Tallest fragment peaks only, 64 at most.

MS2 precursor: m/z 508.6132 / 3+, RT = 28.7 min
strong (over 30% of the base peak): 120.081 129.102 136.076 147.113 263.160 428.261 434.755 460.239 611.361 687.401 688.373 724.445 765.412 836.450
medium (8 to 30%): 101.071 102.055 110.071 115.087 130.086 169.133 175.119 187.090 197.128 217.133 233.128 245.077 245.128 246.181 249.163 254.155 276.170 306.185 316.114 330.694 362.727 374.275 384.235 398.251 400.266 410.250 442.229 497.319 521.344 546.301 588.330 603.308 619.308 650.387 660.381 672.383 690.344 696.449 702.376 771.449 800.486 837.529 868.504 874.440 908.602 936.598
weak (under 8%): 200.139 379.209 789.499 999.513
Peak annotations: {"147.113": "y1 +K", "246.181": "y2 +V", "374.275": "y3 +K", "521.344": "y4 +F", "650.387": "y5 +E", "765.412": "y6 +D", "836.450": "y7 +A", "999.513": "y8 +Y", "428.261": "b4", "263.160": "b5(2+) +P", "688.373": "b6 +Y", "874.440": "b8 +AD", "129.102": "y1-H2O", "130.086": "y1-NH3", "410.250": "b4-H2O", "254.155": "b5-H2O(2+)", "400.266": "a4", "660.381": "a6", "316.114": "ADE internal", "102.055": "Imm-E", "120.081": "Imm-F", "136.076": "Imm-Y"}
Likeliest peptide: GRLTPYADEFKVK (prob. 99%)
Formula: C70H110N18O20
Calculated mass: 1522.8144 Da
Intensity explained: 45%
Backbone bonds with an ion: 9 of 12
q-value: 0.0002
Neutral mass: 1522.818 Da
Probably mixed in: RLQVNLLVKPSEK (3+), giving b3 398.251, y4 460.239, b4 497.319, y5 588.330, b5 611.361, y6 687.401, b6 724.445, y7 800.486, b7 837.529, b8 936.598

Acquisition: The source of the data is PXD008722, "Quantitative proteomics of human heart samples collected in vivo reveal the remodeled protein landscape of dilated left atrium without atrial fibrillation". Source species: Homo sapiens. Sample conditions: material: right atrium biopsy; clinical group: mitral valve regurgitation; fraction: 5. The protein sample was treated with trypsin for digestion. The mass spectrometer used was Q Exactive, with HCD as the fragmentation method.